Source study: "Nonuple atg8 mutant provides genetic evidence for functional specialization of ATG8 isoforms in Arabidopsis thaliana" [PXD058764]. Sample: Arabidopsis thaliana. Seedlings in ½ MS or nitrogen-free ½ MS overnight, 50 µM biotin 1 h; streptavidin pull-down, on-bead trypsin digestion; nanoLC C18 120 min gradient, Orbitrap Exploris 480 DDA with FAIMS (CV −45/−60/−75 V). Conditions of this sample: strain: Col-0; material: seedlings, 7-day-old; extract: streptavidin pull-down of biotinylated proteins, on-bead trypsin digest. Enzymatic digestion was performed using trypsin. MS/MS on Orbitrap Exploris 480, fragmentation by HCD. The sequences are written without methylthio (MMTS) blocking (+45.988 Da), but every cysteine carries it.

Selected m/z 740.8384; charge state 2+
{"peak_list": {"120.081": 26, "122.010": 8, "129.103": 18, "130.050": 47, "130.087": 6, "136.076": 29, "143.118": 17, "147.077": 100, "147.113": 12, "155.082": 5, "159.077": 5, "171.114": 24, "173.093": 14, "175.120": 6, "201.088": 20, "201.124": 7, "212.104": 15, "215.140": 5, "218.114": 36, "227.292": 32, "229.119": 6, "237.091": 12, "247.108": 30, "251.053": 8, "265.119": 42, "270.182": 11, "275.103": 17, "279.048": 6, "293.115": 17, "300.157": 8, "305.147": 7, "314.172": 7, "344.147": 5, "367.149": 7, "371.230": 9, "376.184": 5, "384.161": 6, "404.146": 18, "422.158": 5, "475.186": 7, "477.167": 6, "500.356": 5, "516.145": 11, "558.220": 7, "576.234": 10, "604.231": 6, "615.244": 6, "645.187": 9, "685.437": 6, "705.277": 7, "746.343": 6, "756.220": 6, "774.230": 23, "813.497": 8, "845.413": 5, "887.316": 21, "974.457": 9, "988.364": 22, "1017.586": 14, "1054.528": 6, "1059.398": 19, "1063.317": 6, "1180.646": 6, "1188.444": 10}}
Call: GLVTMEDVEMASAQ - secure
Mass error: +2.5 ppm | Share of listed intensity explained: 35% | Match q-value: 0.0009 | Neutral mass: 1479.662 Da | Cleavage: one end was not made by the enzyme
Explained peaks: y1 (147.077), y1-NH3 (130.050), y2 (218.114), b2 (171.114), y2-NH3 (201.088), a2 (143.118), b3 (270.182), b9 (974.457), b4 (371.230), y3 (305.147), MEDV internal (475.186), TMED internal (477.167), b7 (746.343), b8 (845.413), y4 (376.184), EDV internal (344.147)